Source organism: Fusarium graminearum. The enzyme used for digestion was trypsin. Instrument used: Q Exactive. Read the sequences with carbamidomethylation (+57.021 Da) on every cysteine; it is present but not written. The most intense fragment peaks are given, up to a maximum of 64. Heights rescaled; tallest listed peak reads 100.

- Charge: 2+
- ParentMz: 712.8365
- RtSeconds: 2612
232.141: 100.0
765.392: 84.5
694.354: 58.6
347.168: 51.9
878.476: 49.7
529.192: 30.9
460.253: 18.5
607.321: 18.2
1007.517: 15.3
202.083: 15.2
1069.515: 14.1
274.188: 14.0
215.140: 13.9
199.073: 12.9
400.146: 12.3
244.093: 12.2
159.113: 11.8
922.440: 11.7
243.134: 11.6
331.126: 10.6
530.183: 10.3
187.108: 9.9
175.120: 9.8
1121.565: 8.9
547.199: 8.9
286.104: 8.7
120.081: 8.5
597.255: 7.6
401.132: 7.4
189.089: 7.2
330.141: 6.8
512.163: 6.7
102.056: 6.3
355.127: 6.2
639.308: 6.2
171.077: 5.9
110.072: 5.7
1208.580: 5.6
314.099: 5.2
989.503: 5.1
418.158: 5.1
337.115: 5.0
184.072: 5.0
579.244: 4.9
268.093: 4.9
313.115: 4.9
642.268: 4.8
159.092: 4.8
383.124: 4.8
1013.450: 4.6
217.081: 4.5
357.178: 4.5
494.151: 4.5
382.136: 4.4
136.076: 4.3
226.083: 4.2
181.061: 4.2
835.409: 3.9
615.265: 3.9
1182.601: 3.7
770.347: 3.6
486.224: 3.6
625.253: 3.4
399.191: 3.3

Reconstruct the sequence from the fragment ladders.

The precursor's neutral mass is 1423.658 Da, given m/z 712.8365 and charge 2+.

The y-ion series, read from the C-terminus, with a start of 19.018 (water plus a proton):
y1 175.120: +156.102 = R
y2 232.141: +57.021 = G
y3 347.168: +115.027 = a gap consistent with D
y4 460.253: +113.085 = L/I
y5 607.321: +147.068 = F
y6 694.354: +87.033 = S
y7 765.392: +71.038 = A
y8 878.476: +113.084 = L/I
y9 1007.517: +129.041 = E
y10 1121.565: +114.048 = N
Delta (MH+ - last y): 303.10 = a gap that this step does not resolve

b series from the N-terminal end, starting value H+ (1.007):
b2 217.081: +216.074 = a mass that would fit D + T, or E + S
b4 418.158: +201.077 = a mass that would fit N + S
b5 547.199: +129.041 = E

The complement of y 1121.565 lies 87.03 from b 217.081: S

The steps fix [216.074]SNELASFL[115.027]GR, where a mass stands for residues that they leave open. Leu and Ile weigh the same, so both are written L.

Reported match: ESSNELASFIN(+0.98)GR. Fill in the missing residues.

The gap of 216.074 is ES, calculated 216.075.
The gap of 115.027 is N(+0.98), calculated 115.027.
Calculated mass 1423.658 Da; observed 1423.658 Da.

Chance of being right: 0.99
Identified fragments:
175.120 → y1
232.141 → y2
347.168 → y3
460.253 → y4
607.321 → y5
694.354 → y6
765.392 → y7
878.476 → y8
1007.517 → y9
1121.565 → y10
217.081 → b2
418.158 → b4
547.199 → b5
330.141 → y3-NH3
989.503 → y9-H2O
639.308 → y12-H2O^2
199.073 → b2-H2O
286.104 → b3-H2O
400.146 → b4-H2O
401.132 → b4-NH3
529.192 → b5-H2O
642.268 → b6-H2O
102.056 → a1
189.089 → a2
184.072 → internal SN-H2O
202.083 → internal SN
215.140 → internal EL-CO
226.083 → internal NE-H2O
243.134 → internal EL
244.093 → internal NE
313.115 → internal SNE-H2O
331.126 → internal SNE
357.178 → internal NEL
120.081 → F immonium